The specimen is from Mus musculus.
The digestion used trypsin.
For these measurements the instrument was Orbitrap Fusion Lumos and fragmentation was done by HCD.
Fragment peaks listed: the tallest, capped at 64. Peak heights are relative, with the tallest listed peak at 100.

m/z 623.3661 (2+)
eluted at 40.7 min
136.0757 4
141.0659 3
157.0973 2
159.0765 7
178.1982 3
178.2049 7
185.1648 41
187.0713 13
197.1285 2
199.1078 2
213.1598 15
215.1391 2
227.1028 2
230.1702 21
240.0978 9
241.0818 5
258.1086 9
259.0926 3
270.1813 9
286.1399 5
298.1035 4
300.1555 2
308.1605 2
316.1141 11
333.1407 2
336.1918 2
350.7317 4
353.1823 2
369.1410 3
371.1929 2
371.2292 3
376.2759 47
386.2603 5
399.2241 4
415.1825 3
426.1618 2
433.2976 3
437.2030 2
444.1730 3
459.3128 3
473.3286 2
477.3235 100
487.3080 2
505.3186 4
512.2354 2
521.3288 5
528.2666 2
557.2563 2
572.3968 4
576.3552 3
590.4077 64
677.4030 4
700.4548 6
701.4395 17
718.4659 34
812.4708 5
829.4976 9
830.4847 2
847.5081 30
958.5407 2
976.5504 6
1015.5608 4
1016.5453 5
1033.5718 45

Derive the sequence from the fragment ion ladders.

The 2+ precursor ion, m/z 623.3661, has neutral mass 1244.718 Da.

Stepping through the y ions from the C-terminus, beginning from water plus a proton (19.018):
y1 376.2759: +357.2581 = K(+229.16)
y2 477.3235: +101.0476 = T
y3 590.4077: +113.0842 = L/I
y4 718.4659: +128.0582 = Q
y5 847.5081: +129.0422 = E
y6 976.5504: +129.0423 = E
y7 1033.5718: +57.0214 = G
Subtract the last y ion from the whole peptide (MH+): 212.15 = a gap (could be L/I + V, in either order)

b ladder, starting at 1.007 for a proton, read from the N-terminus:
b2 213.1598: +212.1525 = a gap (could be L/I + V, in either order)
b3 270.1813: +57.0215 = G
b4 399.2241: +129.0428 = E
b5 528.2666: +129.0425 = E

Combined: [212.1525 Da]GEEQLTK[TMT6plex]. These steps give only the mass of each gap. I and L are not distinguished.

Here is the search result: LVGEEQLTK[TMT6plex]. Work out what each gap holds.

212.1525: LV, 212.152 by calculation
Its calculated mass is 1244.718 Da, and the precursor gives 1244.718.

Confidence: confident, 99%
Fragment matches:
ion	m/z
y1	376.2759
y2	477.3235
y3	590.4077
y4	718.4659
y5	847.5081
y6	976.5504
y7	1033.5718
b2	213.1598
b3	270.1813
b4	399.2241
b5	528.2666
y2-H2O	459.3128
y3-H2O	572.3968
y4-H2O	700.4548
y4-NH3	701.4395
y4-H2O²⁺	350.7317
y5-H2O	829.4976
y5-NH3	830.4847
y6-H2O	958.5407
y7-H2O	1015.5608
y7-NH3	1016.5453
a2	185.1648
a4	371.2292
internal VG	157.0973
internal GE-CO	159.0765
internal GE	187.0713
internal LT-H2O	197.1285
internal LT	215.1391
internal EQ-H2O	240.0978
internal EE-H2O	241.0818
internal EQ	258.1086
internal EE	259.0926
internal VGE	286.1399
internal GEE-H2O	298.1035
internal GEE	316.1141
internal EQL-H2O	353.1823
internal EQL	371.1929
internal VGEE	415.1825
internal GEEQ	444.1730
intact tag	230.1702